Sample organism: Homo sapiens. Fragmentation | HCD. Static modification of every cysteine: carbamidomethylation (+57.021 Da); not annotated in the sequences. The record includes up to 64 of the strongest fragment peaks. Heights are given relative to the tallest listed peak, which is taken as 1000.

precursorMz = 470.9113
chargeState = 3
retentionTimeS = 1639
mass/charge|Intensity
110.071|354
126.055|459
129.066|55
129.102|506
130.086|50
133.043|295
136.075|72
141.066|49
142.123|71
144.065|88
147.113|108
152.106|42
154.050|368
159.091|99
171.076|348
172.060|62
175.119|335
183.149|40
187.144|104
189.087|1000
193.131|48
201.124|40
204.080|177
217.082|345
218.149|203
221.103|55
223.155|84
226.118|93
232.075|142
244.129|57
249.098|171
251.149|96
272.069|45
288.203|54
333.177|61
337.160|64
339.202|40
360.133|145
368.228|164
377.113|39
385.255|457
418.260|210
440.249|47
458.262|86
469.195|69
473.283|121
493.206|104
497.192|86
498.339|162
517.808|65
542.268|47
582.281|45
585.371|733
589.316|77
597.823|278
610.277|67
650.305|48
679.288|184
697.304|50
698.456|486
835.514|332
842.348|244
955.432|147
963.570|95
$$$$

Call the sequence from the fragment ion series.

The 3+ precursor at m/z 470.9113 corresponds to a neutral mass of 1409.712 Da.

The y ions, taken from the C-terminus, build up from water plus a proton (19.018):
y1 175.119: +156.101 = R
y2 288.203: +113.084 = L/I
y3 385.255: +97.052 = P
y4 498.339: +113.084 = L/I
y5 585.371: +87.032 = S
y6 698.456: +113.085 = L/I
y7 835.514: +137.058 = H
y8 963.570: +128.056 = Q
Remainder from the last y ion to MH+: 447.15 = an unassigned stretch

b series, reading in from the N-terminus, initial value a proton (1.007):
b2 217.082: +216.075 = possibly D + T, or E + S (order not shown)
b3 377.113: +160.031 = C(+57.02)

Between the cleavages of b 377.113 and y 963.570, by the precursor mass: 71.04 = A

What the steps support is <216.075>CAQHLSLPLR; they leave the rest open. Any L could be I.

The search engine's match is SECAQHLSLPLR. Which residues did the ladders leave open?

216.075 Da is SE, whose residues add up to 216.075.
Whole peptide: calculated 1409.709 Da, measured 1409.712.

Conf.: 99%
Peak labels: {"110.071": "H immonium", "133.043": "C(cam) immonium", "175.119": "y1", "189.087": "a2", "193.131": "y3(2+)", "201.124": "int LS", "204.080": "int CA-28", "217.082": "b2", "223.155": "int HL-28", "232.075": "int CA", "251.149": "int HL", "288.203": "y2", "337.160": "int AQH", "360.133": "int CAQ", "368.228": "y3-17", "377.113": "b3", "385.255": "y3", "418.260": "y7(2+)", "473.283": "y8-18(2+)", "497.192": "int CAQH", "498.339": "y4", "517.808": "y9(2+)", "585.371": "y5", "589.316": "y10-17(2+)", "597.823": "y10(2+)", "698.456": "y6", "835.514": "y7", "963.570": "y8"}